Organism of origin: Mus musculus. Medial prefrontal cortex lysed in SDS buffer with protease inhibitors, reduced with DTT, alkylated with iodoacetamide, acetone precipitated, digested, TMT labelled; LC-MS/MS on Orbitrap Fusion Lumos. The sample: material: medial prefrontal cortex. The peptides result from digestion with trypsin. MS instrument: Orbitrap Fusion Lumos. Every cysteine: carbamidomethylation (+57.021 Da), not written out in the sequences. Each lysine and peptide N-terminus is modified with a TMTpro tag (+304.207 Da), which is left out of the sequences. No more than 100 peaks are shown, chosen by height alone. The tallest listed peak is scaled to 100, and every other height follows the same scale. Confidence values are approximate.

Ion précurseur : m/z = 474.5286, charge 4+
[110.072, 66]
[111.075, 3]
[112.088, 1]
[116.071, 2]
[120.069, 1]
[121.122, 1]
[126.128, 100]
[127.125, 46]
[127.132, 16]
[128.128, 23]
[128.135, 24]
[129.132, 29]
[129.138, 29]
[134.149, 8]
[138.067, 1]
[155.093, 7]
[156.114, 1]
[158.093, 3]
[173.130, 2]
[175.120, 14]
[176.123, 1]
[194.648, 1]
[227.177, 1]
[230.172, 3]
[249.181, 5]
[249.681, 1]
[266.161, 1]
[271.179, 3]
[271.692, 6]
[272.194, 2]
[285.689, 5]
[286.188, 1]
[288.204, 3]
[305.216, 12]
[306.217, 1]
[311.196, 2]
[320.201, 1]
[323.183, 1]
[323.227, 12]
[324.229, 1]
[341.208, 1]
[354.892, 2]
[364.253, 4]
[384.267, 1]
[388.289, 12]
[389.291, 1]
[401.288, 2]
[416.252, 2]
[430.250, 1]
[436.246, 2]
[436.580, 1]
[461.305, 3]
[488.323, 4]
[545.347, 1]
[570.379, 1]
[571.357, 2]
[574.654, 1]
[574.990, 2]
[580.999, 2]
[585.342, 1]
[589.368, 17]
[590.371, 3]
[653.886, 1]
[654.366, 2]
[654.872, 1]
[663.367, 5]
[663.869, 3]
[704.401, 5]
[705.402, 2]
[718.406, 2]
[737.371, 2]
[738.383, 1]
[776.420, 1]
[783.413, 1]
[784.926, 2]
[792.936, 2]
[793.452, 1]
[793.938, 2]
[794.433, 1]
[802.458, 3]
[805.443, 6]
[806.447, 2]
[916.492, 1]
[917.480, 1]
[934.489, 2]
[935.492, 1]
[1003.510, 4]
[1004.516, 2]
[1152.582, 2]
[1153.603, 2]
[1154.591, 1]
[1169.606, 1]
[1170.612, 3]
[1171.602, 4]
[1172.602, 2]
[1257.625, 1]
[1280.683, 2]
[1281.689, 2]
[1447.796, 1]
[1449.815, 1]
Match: HKSETDTSLIR
Probability correct: 99%
Next best: n/a
Chemical formula: C69[13C]14H141N19[15N]4O26
Calculated monoisotopic mass: 1894.0769 Da
Error: +4.4 ppm
Explained intensity: 75%
Cleavages seen: 8 of 10
Source protein: T-complex protein 1 subunit zeta (Cct6a, P80317)
Residues: 198-208
Organism: Mus musculus
Ions assigned: 110.072 [H immonium]; 111.075 [H immonium isotope]; 112.088 [R-NH3 immonium]; 126.128 [tag reporter]; 127.125 [tag reporter]; 127.132 [tag reporter]; 128.128 [tag reporter]; 128.135 [tag reporter]; 129.132 [tag reporter]; 129.138 [tag reporter]; 134.149 [tag reporter]; 158.093 [y1-NH3]; 175.120 [y1]; 176.123 [y1 isotope]; 227.177 [internal LI]; 271.179 [y2-NH3]; 288.204 [y2]; 305.216 [intact tag]; 306.217 [intact tag isotope]; 384.267 [y3-NH3]; 401.288 [y3]; 436.246 [b6^3]; 436.580 [b6^3 isotope]; 488.323 [y4]; 571.357 [y5-H2O]; 589.368 [y5]; 590.371 [y5 isotope]; 704.401 [y6]; 705.402 [y6 isotope]; 718.406 [y10-H2O^2]; 805.443 [y7]; 806.447 [y7 isotope]; 934.489 [y8]; 935.492 [y8 isotope]; 1003.510 [y9-H2O]; 1004.516 [y9-H2O isotope]